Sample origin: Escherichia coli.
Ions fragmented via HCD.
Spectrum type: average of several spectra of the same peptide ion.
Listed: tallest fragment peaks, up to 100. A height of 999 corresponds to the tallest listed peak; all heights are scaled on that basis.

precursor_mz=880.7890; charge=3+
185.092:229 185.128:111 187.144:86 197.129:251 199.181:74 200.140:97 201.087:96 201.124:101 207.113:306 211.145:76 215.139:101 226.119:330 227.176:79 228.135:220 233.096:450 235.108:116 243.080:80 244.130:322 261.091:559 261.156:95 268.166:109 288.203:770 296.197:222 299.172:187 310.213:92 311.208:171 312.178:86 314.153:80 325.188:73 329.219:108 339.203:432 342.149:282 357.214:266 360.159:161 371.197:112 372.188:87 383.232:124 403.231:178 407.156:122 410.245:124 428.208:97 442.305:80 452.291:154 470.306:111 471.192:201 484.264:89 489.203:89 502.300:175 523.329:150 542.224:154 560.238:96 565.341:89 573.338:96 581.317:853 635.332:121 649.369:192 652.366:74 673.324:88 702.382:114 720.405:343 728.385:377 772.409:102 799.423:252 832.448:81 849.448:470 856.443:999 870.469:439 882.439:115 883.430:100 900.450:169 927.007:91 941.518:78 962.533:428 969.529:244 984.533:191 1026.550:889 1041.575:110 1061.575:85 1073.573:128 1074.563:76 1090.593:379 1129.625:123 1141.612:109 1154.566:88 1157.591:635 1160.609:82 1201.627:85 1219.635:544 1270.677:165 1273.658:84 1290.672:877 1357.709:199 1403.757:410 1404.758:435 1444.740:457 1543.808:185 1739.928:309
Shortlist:
1. EMVEALN[Deamidated]LPVVSSLMGLGAFPATHR (99%)
Formula: C117H190N30O35S2 | Calculated mass: 2639.3451 Da | Residues the ladder does not order: E1-M2, P9-V10, A22-T23, H24-R25
Peak identities: 185.128 = int. AL, 197.129 = int. PV, 201.087 = int. EA, 201.124 = int. SL, 211.145 = int. LP, 228.135 = int. GLG, 233.096 = a2, 243.080 = b2-18, 261.091 = b2, 296.197 = int. PVV, 299.172 = int. GLGA, 310.213 = int. LPV, 312.178 = y2, 342.149 = b3-18, 360.159 = b3, 383.232 = int. PVVS, 471.192 = b4-18, 484.264 = y4, 489.203 = b4, 542.224 = b5-18, 560.238 = b5, 581.317 = y5, 673.324 = b6, 728.385 = y6, 772.409 = y15(2+), 799.423 = y7, 856.443 = y8, 870.469 = y17(2+), 883.430 = b8-18, 927.007 = y18(2+), 969.529 = y9, 984.533 = y19(2+), 1026.550 = y10, 1157.591 = y11, 1270.677 = y12, 1357.709 = y13, 1444.740 = y14, 1543.808 = y15, 1739.928 = y17